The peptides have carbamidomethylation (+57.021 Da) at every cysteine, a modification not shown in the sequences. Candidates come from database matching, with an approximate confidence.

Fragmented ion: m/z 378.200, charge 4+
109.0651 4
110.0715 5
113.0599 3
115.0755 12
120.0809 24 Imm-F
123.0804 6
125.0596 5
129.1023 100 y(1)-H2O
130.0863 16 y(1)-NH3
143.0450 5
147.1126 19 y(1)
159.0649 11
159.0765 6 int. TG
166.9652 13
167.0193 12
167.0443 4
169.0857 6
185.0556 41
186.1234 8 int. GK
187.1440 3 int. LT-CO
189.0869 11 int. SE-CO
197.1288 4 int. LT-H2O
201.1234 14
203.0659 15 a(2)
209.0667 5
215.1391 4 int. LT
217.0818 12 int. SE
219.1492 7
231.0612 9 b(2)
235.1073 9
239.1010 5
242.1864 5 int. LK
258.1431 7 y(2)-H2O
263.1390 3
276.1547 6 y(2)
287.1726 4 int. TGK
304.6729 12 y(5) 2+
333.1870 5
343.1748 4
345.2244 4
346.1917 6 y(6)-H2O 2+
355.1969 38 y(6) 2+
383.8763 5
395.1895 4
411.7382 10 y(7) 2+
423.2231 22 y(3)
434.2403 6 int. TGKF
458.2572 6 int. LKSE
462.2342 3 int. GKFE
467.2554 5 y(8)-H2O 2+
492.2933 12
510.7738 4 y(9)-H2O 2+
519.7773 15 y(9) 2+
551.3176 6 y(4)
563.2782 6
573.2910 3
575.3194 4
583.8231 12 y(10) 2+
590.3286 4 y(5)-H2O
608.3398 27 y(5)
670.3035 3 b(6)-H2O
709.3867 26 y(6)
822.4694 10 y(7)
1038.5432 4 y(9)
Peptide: DDLKSELTGKFEK 0.99
PTMs: none
Formula: C66H108N16O24
Intensity explained: 69%
Bonds covered: 10 of 12
Organism: Homo sapiens
Measured neutral mass: 1508.771 Da
Order taken from the database: S5-E6

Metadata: Material from Homo sapiens was analysed. Sample details: material: lung tissue; clinical group: adjacent non-malignant lung tissue; method: nanoLC-MS/MS, Q Exactive Plus, data-dependent, label-free. The fragments were produced by HCD.